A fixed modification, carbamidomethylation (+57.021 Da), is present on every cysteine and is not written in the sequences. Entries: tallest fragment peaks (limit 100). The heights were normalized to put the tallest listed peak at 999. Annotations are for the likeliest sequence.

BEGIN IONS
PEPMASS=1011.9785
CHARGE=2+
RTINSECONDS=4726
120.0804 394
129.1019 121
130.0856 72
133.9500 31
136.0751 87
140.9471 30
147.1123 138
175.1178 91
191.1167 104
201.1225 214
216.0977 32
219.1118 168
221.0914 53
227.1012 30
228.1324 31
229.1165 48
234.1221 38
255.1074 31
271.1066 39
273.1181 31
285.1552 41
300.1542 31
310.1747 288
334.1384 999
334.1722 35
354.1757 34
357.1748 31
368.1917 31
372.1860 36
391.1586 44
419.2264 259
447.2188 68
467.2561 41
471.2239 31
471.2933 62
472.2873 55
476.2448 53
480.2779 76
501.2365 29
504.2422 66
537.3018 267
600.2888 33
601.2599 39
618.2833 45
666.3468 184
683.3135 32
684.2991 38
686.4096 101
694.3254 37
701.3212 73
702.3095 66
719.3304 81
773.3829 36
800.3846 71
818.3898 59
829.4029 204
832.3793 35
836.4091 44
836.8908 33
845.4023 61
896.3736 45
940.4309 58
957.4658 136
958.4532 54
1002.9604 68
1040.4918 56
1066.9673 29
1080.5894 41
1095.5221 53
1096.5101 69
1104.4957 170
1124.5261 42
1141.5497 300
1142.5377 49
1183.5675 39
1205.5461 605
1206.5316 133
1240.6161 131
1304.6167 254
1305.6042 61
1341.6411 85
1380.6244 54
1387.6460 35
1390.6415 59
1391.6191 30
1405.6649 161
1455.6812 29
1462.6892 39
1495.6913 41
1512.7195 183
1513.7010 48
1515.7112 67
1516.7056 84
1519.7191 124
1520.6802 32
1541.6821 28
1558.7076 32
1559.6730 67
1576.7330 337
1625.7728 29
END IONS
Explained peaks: {"334.14": "b3+", "1205.55": "y10+", "120.08": "imm. F", "1576.73": "y14+", "1141.55": "y10-CH4SO+", "310.17": "y2+", "537.30": "y5+", "419.23": "a4+", "1304.62": "y11+", "201.12": "int TV", "829.40": "y7+", "666.35": "y6+", "1512.72": "y14-CH4SO+", "1104.50": "y9+", "219.11": "b2+", "1405.66": "y12+", "147.11": "y1+", "957.47": "y8+", "1240.62": "y11-CH4SO+", "1519.72": "y13+", "129.10": "y1-H2O+", "191.12": "a2+", "136.08": "imm. Y", "719.33": "b7+", "480.28": "y4+", "701.32": "b7-H2O+", "130.09": "y1-NH3+", "800.38": "b8-H2O+", "447.22": "b4+", "1002.96": "parent-H2O++", "702.31": "b7-NH3+", "504.24": "b5+", "845.40": "y15++", "818.39": "b8+", "940.43": "y8-NH3+", "476.24": "a5+", "229.12": "int DI", "618.28": "b6+", "836.41": "y15-H2O++", "285.16": "int IGN", "601.26": "b6-NH3+", "694.33": "y12-H2O++", "372.19": "int GNTV", "1387.65": "y12-H2O+", "334.17": "int GIY", "836.89": "y15-NH3++", "216.10": "int NT", "1558.71": "y14-H2O+", "228.13": "int GGI", "255.11": "int GNT-H2O", "300.15": "int ADI", "273.12": "int GNT", "357.17": "int ADIG"}
Hits:
1. FADIGNTVTM(+15.99)QYEGGIYK (almost certain)
Elemental formula: C90H135N21O30S
Mass error: +1.0 ppm
Matched intensity: 76%
Backbone bonds with an ion: 15 of 17
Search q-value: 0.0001
Protein match: Uridine 5'-monophosphate synthase (AXG93_977s1020, A0A176WBH2)
Residues: 308-325
Organism: Marchantia polymorpha
Measured neutral mass: 2021.942 Da
Order not shown by the fragments: F1-A2, G15-I16

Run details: Sample organism: Marchantia polymorpha. Protease for the digest: trypsin. The fragmentation method was HCD, and the measurements were made on Q Exactive Plus.